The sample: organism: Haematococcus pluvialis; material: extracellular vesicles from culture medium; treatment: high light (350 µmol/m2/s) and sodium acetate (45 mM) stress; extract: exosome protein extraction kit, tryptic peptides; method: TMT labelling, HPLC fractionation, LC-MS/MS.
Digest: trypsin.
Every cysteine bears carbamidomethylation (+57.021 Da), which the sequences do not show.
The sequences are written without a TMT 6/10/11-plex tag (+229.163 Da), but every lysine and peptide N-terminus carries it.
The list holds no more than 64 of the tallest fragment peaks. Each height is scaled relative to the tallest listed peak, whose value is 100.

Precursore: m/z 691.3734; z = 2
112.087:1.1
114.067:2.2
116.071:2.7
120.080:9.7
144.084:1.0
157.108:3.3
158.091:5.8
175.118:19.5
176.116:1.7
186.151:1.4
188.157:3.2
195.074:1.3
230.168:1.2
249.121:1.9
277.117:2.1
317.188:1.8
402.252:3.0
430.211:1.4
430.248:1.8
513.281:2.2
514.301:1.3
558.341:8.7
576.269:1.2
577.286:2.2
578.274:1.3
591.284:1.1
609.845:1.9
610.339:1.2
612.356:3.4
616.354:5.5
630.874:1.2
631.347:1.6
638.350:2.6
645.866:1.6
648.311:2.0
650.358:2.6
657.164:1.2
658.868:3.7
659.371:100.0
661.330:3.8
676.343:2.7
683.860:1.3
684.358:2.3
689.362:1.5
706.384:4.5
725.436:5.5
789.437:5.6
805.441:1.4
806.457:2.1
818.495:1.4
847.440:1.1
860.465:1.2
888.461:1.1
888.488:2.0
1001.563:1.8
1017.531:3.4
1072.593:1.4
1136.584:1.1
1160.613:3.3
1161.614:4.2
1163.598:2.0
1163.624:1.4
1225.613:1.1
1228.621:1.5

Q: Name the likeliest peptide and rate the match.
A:
1) AEM[Oxidation]VIFEAAR (near certain, 99%)

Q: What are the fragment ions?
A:
- 175.118: y1 +R
- 317.188: y3 +AA
- 706.384: y6 +IFE
- 805.441: y7 +V
- 430.248: b2 +AE
- 577.286: b3 +M[Oxidation]
- 676.343: b4 +V
- 789.437: b5 +I
- 1136.584: b8 +FEA
- 157.108: y1-18
- 158.091: y1-17
- 576.269: y5-17
- 689.362: y6-17
- 888.488: y8-64
- 1017.531: y9-64
- 513.281: b3-64
- 612.356: b4-64
- 725.436: b5-64
- 402.252: a2
- 659.371: p-64^2+
- 112.087: immonium R-17
- 120.080: immonium F
- 230.168: whole tag

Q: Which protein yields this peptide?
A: Gamma-coat protein (HaLaN_05981, A0A699YK76, Haematococcus lacustris), residues 279 to 288.

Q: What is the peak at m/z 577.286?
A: m/z 577.286 is due to b3, that is, the first 3 residues (AEM), charge 1+.

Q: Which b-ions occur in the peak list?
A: b2, b3, b4, b5 and b8.

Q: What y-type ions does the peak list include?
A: y1, y3, y6 and y7.